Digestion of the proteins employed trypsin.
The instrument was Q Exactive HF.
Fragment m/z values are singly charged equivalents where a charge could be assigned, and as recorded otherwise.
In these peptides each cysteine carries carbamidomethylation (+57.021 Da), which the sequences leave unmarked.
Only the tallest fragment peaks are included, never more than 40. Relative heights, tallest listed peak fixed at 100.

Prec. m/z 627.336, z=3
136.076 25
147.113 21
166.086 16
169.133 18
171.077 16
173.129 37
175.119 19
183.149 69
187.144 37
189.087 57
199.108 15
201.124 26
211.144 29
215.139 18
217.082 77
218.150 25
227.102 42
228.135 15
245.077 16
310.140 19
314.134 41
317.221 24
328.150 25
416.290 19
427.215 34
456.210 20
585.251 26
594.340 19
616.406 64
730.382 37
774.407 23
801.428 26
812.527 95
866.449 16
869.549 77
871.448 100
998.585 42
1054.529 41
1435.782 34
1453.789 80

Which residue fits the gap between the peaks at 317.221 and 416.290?
The observed gap, 99.069, agrees with the residue mass of valine (V), 99.068.

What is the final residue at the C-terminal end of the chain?
Lysine, written K.

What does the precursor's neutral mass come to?
1878.986 Da; that is (m/z − 1.00728) times 3.

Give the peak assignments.
y8: 812.53
y14: 1453.79
b2: 217.08
y9: 869.55
internal PI-CO: 183.15
y6: 616.41
a2: 189.09
y10: 998.59
internal EP: 227.10
b3: 314.13
y14-H2O: 1435.78
b4: 427.22
internal PI: 211.14
internal PETQE: 585.25
y2-NH3: 201.12
internal PET: 328.15
y2: 218.15
y3: 317.22
y1: 147.11
internal PETQ: 456.21
y4: 416.29
internal PET-H2O: 310.14
internal EP-CO: 199.11

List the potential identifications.
SEPIPETQEGPVTVVVAK
Confidence in the match: confident, 99%
Other candidates: none

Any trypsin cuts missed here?
None.

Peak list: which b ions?
b2, b3 and b4.

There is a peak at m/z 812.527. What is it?
At m/z 812.527 the ion is y8, which denotes the last 8 residues (PVTVVVAK), charge 1+.

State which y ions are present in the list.
y1, y2, y3, y4, y6, y8, y9, y10 and y14.